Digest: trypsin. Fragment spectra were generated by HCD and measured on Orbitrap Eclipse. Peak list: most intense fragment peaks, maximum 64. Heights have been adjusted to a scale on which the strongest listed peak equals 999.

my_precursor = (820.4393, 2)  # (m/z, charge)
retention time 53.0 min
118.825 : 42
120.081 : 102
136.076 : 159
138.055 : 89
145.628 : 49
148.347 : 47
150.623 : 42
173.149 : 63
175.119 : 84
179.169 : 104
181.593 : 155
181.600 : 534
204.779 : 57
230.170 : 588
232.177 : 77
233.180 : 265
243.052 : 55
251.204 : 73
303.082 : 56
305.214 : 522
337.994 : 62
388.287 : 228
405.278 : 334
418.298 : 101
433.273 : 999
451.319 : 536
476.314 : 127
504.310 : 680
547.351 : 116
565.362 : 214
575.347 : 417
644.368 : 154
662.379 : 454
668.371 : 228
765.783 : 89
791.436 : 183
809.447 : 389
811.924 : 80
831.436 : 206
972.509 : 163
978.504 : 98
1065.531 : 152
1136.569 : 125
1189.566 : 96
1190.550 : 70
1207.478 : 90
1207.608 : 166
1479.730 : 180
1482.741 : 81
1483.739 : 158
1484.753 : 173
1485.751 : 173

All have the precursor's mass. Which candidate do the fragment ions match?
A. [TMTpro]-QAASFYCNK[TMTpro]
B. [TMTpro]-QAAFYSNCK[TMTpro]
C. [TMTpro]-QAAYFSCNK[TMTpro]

A, [TMTpro]-QAASFYCNK[TMTpro].

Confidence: confident
Identified fragments: 433.273 -> b1, 504.310 -> b2, 451.319 -> y1, 305.214 -> whole tag, 662.379 -> b4, 575.347 -> b3, 809.447 -> b5, 405.278 -> a1, 668.371 -> y3, 565.362 -> y2, 831.436 -> y4, 791.436 -> b5-H2O, 1207.608 -> y8, 972.509 -> b6, 136.076 -> Imm-Y, 644.368 -> b4-H2O, 1065.531 -> y6, 476.314 -> a2, 1136.569 -> y7, 547.351 -> a3, 120.081 -> Imm-F, 978.504 -> y5, 1189.566 -> b8, 811.924 -> precursor-NH3^2